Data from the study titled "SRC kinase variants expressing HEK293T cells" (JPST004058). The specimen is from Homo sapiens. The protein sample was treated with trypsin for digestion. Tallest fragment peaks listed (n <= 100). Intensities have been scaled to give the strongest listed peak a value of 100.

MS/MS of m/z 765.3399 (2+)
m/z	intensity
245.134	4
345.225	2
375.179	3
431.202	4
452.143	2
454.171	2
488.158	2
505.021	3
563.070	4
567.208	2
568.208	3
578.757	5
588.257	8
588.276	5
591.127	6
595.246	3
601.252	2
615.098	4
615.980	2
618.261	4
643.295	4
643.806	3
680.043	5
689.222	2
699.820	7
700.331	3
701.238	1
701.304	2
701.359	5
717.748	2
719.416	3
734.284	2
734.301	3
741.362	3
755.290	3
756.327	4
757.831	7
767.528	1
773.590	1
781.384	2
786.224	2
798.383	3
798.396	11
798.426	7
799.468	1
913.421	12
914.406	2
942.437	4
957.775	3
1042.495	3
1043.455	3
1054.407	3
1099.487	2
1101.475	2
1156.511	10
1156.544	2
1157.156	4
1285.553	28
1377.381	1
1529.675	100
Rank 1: MLEGGEDPLY[Phospho]VAR (prob. 0.99)
PTMs: phosphorylation on Y10
Calculated mass: 1528.6633 Da
Error: +1.3 ppm
Share of listed intensity explained: 59%
Cleavages seen: 8 of 12
Source protein: ATPase WRNIP1 (WRNIP1, Q96S55)
Residues: 525-537
Taxon: Homo sapiens
Neutral mass: 1528.665 Da
Order not shown by the fragments: G5-E6, P8-L9, V11-R13
Peak labels: 1529.68 = precursor, 1285.55 = y11, 913.42 = y7, 798.40 = y6, 1156.51 = y10, 588.26 = y4, 699.82 = y12++, 578.76 = y10++, 245.13 = b2, 431.20 = b4, 942.44 = b9, 1099.49 = y9, 345.23 = y3